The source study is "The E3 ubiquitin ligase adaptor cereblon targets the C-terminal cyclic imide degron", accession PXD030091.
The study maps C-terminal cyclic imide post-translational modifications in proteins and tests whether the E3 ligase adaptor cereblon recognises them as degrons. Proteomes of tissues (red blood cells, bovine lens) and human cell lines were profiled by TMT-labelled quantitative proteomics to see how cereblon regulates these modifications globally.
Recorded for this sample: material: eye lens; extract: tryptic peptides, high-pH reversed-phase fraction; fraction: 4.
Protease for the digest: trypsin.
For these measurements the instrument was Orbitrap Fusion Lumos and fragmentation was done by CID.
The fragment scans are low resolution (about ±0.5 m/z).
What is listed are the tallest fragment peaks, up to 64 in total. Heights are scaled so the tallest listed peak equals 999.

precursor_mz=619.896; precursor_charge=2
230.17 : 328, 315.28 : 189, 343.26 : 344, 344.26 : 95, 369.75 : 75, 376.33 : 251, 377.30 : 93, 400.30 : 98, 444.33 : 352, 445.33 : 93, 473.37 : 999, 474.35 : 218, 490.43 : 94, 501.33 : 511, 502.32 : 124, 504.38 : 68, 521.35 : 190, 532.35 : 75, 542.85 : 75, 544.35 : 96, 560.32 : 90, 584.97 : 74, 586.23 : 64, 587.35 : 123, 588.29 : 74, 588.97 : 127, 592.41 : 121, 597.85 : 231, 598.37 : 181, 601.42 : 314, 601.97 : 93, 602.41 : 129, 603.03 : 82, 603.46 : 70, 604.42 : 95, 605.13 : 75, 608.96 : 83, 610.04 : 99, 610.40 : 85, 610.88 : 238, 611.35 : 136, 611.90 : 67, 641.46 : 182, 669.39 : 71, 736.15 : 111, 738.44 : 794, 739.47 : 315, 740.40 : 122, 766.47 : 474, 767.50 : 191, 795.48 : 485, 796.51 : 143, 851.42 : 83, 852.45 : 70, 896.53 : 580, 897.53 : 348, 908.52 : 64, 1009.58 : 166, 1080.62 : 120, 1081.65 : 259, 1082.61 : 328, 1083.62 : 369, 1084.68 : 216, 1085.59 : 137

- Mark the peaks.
  376.33  y1 +K[TMT6plex]
544.35  y3 +AP
641.46  y4 +P
738.44  y5 +P
369.75  y5++
795.48  y6 +G
896.53  y7 +T
343.26  b1 +[TMT6plex]-L
444.33  b2 +T
501.33  b3 +G
598.37  b4 +P
766.47  b6 +PA
315.28  a1
473.37  y2 or a3
610.88  p-H2O++
377.30  y1 isotope
445.33  b2 isotope
502.32  b3 isotope
739.47  y5 isotope
767.50  b6 isotope
796.51  y6 isotope
897.53  y7 isotope

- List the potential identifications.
  [TMT6plex]-LTGPPAPK[TMT6plex] (confidence 0.99)

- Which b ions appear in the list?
  b1, b2, b3, b4 and b6.

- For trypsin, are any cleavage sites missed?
  No missed cleavages.

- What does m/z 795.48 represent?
  That peak, m/z 795.48, is y6: the last 6 residues (GPPAPK), charge 1+.